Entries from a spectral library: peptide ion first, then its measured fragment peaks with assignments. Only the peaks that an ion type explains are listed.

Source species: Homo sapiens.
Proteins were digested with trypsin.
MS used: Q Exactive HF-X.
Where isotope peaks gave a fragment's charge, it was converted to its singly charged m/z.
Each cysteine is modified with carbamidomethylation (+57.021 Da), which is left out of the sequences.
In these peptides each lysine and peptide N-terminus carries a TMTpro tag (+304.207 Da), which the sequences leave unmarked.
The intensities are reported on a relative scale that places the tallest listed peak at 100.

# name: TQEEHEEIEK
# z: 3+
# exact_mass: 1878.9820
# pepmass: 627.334
mass  Intensity (%)  label
110.072  100.00  imm. H
239.114  2.93  int(EH-CO)
249.098  5.70  int(EH-H2O)
258.108  3.80  int(QE)
267.109  13.49  int(EH)
305.214  7.32  whole tag
378.141  6.65  int(EEH-H2O)
396.152  6.98  int(EEH)
406.263  8.86  b1
451.320  21.47  y1
516.311  4.83  b2-H2O
534.321  16.46  b2
562.353  4.62  y2-H2O
580.364  27.49  y2
663.365  30.32  b3
693.447  16.27  y3
774.396  2.25  b4-H2O
792.407  68.16  b4
804.481  4.19  y4-H2O
822.490  18.47  y4
901.470  17.86  a5
911.457  3.18  b5-H2O
929.465  47.75  b5
951.533  4.86  y5
1030.513  7.41  a6
1040.494  8.77  b6-H2O
1058.509  38.50  b6
1088.593  3.28  y6
1159.557  3.89  a7
1187.551  33.37  b7
Posterior probability: 0.99

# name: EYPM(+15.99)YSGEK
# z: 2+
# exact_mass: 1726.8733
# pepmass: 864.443
mass  Intensity (%)  label
136.076  7.95  imm. Y
305.214  42.19  whole tag
406.262  17.81  a1
434.258  100.00  b1
451.321  49.35  y1
562.354  3.99  y2-H2O
569.327  45.65  a2
580.364  7.22  y2
597.322  69.35  b2
637.385  24.77  y3
694.373  3.23  b3
724.418  36.95  y4
777.413  9.09  b4-CH4SO
841.408  3.95  b4
887.480  28.86  y5
940.471  8.64  b5-CH4SO
970.518  8.92  y6-CH4SO
1027.510  6.51  b6-CH4SO
1067.571  70.22  y7-CH4SO
1131.568  8.56  y7
1213.567  10.28  b8-CH4SO
1230.635  30.30  y8-CH4SO
1294.631  3.86  y8
Posterior probability: 0.99

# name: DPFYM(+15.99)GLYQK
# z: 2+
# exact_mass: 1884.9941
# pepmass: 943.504
mass  Intensity (%)  label
120.081  2.28  imm. F
136.076  5.66  imm. Y
217.134  6.36  int(PF-CO)
245.129  7.36  int(PF)
292.129  1.22  int(YQ)
305.214  15.22  whole tag
311.106  1.04  int(YM(+15.99))
318.149  1.17  int(M(+15.99)GL)
368.127  1.29  int(YM(+15.99)G)
392.246  3.29  a1
408.192  5.88  int(PFY)
420.242  100.00  b1
451.320  27.69  y1
481.211  1.05  int(YM(+15.99)GL)
517.296  4.43  b2
555.227  1.85  int(PFYM(+15.99))
561.369  2.48  y2-H2O
562.353  5.21  y2-NH3
579.380  16.37  y2
612.247  1.63  int(PFYM(+15.99)G)
636.369  14.86  a3
646.351  1.43  b3-H2O
664.364  17.77  b3
725.334  3.64  int(PFYM(+15.99)GL)
742.443  25.46  y3
799.432  20.21  a4
827.427  15.22  b4
855.526  5.46  y4
895.521  1.63  y5-NH3
910.463  5.72  b5-CH4SO
912.549  16.24  y5
967.486  6.77  b6-CH4SO
974.464  2.15  b5
995.586  14.37  y6-CH4SO
1031.483  2.26  b6
1059.580  1.71  y6
1080.568  8.45  b7-CH4SO
1116.572  2.13  a7
1144.566  1.98  b7
1158.648  7.45  y7-CH4SO
1243.639  22.23  b8-CH4SO
1307.631  1.07  b8
1371.688  3.35  b9-CH4SO
1402.772  24.04  y9-CH4SO
1466.774  2.41  y9
1886.002  1.64  precursor
Posterior probability: 0.99

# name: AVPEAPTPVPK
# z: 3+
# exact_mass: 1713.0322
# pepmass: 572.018
mass  Intensity (%)  label
169.097  1.61  int(AP)
169.134  27.00  int(VP-CO)
171.113  9.81  int(PT-CO)
181.097  10.20  int(PT-H2O)
197.129  7.56  int(VP)
199.108  7.52  int(PT)
209.092  9.13  int(PE-H2O)
227.103  5.86  int(PE)
252.135  2.19  int(APT-H2O)
270.145  1.18  int(APT)
280.166  1.70  int(TPV-H2O)
298.140  3.98  int(PEA)
298.176  1.03  int(TPV)
305.214  8.05  whole tag
348.257  3.68  a1
376.252  26.51  b1
395.229  1.14  int(PTPV)
447.326  5.36  a2
451.321  18.01  y1
475.321  54.88  b2
548.374  100.00  y2
647.443  2.56  y3
673.422  3.19  a4
701.417  26.83  b4
744.456  2.78  a5
744.498  4.46  y4
754.443  1.23  b5-H2O
772.454  24.85  b5
952.543  1.82  b7-H2O
970.555  2.33  b7
Posterior probability: 0.99

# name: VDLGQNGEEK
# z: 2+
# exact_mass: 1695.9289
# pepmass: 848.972
mass  Intensity (%)  label
305.214  58.35  whole tag
376.288  32.81  a1
404.283  52.59  b1
451.321  63.85  y1
519.311  100.00  b2
562.353  6.41  y2-H2O
580.363  24.13  y2
604.399  4.19  a3
632.394  25.41  b3
689.416  21.99  b4
709.407  5.56  y3
748.418  2.79  y4-H2O
766.428  31.99  y4
789.482  7.03  a5
817.474  25.43  b5
839.967  4.51  precursor-H2O 2+
863.443  6.25  y5-NH3
880.471  26.69  y5
931.517  22.07  b6
988.542  6.63  b7
991.497  6.28  y6-NH3
1008.528  7.25  y6
1047.535  2.19  y7-H2O
1048.522  2.41  y7-NH3
1065.551  26.11  y7
1089.583  4.45  a8
1100.558  2.75  b8-NH3
1117.582  20.27  b8
1161.607  3.35  y8-NH3
1178.636  32.96  y8
1218.625  4.47  a9
1246.622  17.16  b9
1276.641  5.73  y9-NH3
1293.663  24.77  y9
Posterior probability: 0.99